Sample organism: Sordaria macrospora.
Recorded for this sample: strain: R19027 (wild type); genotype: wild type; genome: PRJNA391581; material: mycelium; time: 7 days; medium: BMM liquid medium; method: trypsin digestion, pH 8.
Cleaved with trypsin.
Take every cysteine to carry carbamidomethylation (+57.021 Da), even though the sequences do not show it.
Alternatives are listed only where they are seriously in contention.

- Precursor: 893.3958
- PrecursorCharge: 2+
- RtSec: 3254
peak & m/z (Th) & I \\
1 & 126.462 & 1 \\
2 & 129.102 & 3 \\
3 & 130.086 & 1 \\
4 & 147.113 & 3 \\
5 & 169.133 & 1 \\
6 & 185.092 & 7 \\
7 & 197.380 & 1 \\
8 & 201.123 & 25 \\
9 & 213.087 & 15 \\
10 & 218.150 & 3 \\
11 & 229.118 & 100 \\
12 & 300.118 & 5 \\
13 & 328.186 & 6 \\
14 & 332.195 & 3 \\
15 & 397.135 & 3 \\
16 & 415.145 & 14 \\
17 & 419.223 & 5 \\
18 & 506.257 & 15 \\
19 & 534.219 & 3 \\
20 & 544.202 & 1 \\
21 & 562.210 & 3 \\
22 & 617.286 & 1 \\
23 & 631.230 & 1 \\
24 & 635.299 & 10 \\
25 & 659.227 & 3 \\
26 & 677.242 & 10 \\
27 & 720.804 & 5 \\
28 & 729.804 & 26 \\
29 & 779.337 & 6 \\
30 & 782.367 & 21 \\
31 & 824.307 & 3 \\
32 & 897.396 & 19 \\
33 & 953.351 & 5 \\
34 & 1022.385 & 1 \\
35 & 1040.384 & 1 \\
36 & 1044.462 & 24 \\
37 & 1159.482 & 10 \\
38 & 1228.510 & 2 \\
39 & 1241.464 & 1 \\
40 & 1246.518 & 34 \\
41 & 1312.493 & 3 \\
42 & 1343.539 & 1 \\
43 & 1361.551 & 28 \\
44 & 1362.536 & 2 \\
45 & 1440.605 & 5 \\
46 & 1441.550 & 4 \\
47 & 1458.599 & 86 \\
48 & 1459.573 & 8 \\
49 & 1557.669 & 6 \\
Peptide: VEVPDSDFDFESSNAK, probability 0.99
Error: +1.7 ppm; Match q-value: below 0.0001; From protein: Uncharacterized protein (SMACR_08244, A0A8S8ZPA0); Residues: 442-457; Order not fixed by the main ion series: V1-E2
Annotation: 229.118 [b(2)]; 1458.599 [y(13)]; 1246.518 [y(11)]; 1361.551 [y(12)]; 729.804 [y(13)^2]; 201.123 [a(2)]; 1044.462 [y(9)]; 782.367 [y(7)]; 897.396 [y(8)]; 213.087 [int PD]; 506.257 [y(5)]; 415.145 [int PDSD]; 635.299 [y(6)]; 677.242 [int PDSDFD]; 1159.482 [y(10)]; 185.092 [int PD-CO]; 328.186 [b(3)]; 1557.669 [y(14)]; 779.337 [y(14)^2]; 300.118 [int PDS]; 419.223 [y(4)]; 720.804 [y(13)-H2O^2]; 562.210 [int PDSDF]; 218.150 [y(2)]; 129.102 [y(1)-H2O]; 147.113 [y(1)]; 332.195 [y(3)]; 1228.510 [y(11)-H2O]; 1343.539 [y(12)-H2O]; 617.286 [y(6)-H2O]; 130.086 [y(1)-NH3]